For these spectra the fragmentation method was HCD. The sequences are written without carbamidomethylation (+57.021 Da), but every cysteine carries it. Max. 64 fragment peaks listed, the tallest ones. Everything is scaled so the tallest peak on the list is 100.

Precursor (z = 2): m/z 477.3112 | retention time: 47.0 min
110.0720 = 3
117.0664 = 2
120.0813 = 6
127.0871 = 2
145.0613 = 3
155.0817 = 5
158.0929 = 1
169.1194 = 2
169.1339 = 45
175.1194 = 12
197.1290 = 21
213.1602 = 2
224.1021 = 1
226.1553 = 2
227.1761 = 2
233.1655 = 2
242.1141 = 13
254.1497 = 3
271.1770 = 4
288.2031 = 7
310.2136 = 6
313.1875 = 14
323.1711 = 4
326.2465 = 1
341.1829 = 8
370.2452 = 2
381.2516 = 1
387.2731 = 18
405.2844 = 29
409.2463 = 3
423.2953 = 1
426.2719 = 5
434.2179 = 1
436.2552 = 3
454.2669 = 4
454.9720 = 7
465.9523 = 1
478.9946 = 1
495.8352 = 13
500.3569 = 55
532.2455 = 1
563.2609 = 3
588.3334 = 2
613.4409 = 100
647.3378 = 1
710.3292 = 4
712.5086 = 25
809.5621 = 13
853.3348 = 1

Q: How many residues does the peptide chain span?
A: The peptide is 9 residues long.

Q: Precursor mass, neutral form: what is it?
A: With 1.00728 as the proton mass, (m/z − 1.00728) × 2 = 952.608 Da.

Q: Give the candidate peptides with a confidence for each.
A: SGPVLLVLR
ID confidence: 99%

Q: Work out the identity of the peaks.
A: {"175.1194": "y1", "288.2031": "y2", "387.2731": "y3", "500.3569": "y4", "613.4409": "y5", "712.5086": "y6", "809.5621": "y7", "405.2844": "y7²⁺", "145.0613": "b2", "242.1141": "b3", "341.1829": "b4", "454.2669": "b5", "158.0929": "y1-NH3", "271.1770": "y2-NH3", "370.2452": "y3-NH3", "224.1021": "b3-H2O", "323.1711": "b4-H2O", "436.2552": "b5-H2O", "117.0664": "a2", "313.1875": "a4", "426.2719": "a5", "127.0871": "GP-CO internal", "155.0817": "GP internal", "169.1339": "PV-CO internal", "197.1290": "PV internal", "213.1602": "VL internal", "227.1761": "LL internal", "254.1497": "GPV internal", "310.2136": "PVL internal", "326.2465": "VLL internal", "423.2953": "PVLL internal"}

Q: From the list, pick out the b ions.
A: b2, b3, b4 and b5.

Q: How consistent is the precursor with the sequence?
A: Calculated m/z: 477.3108; error: +0.9 ppm.

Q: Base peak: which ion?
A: m/z 613.4409 is assigned as y5, that is, the last 5 residues (LLVLR), charge 1+.

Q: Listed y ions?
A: y1, y2, y3, y4, y5, y6 and y7.